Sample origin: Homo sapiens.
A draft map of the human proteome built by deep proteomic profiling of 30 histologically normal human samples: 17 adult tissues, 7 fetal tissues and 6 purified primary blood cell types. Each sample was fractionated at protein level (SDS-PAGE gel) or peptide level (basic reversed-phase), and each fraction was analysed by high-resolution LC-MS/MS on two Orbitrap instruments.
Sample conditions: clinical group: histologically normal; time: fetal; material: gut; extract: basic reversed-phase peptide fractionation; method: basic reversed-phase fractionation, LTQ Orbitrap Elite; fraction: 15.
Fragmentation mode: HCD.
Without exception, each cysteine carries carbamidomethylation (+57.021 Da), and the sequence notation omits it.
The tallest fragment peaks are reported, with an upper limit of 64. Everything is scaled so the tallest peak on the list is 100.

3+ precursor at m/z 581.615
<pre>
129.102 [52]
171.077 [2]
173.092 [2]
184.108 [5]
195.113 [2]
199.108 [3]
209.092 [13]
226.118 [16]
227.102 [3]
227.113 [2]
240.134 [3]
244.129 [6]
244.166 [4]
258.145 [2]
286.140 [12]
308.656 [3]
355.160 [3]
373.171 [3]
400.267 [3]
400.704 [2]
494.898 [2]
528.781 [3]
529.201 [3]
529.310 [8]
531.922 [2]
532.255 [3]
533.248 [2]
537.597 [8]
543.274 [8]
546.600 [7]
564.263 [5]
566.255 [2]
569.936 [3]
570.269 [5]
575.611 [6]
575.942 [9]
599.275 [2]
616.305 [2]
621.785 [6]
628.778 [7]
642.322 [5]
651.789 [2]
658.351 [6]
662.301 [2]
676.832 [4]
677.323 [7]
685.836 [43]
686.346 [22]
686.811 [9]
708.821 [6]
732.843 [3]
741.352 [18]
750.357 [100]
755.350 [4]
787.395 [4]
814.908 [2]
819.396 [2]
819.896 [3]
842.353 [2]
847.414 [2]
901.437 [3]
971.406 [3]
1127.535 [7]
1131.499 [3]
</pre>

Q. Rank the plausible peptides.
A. DKESRPENEEERPK (prob. 99%)

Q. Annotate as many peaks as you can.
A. 750.36 -> y12++ | 129.10 -> y1-H2O | 685.84 -> y11++ | 741.35 -> y12-H2O++ | 226.12 -> b2-H2O | 575.94 -> prec-NH3+++ | 543.27 -> y13+++ | 529.31 -> y4 | 1127.54 -> y9 | 677.32 -> y11-NH3++ | 575.61 -> prec-H2O+++ | 658.35 -> y5 | 244.13 -> b2 | 642.32 -> y10++ | 787.40 -> y6 | 676.83 -> y11-H2O++ | 244.17 -> y2 | 227.10 -> b2-NH3 | 901.44 -> y7 | 240.13 -> int KE-H2O | 373.17 -> b3 | 400.27 -> y3 | 308.66 -> b5++ | 355.16 -> b3-H2O | 599.28 -> b5-NH3 | 258.15 -> int KE | 616.31 -> b5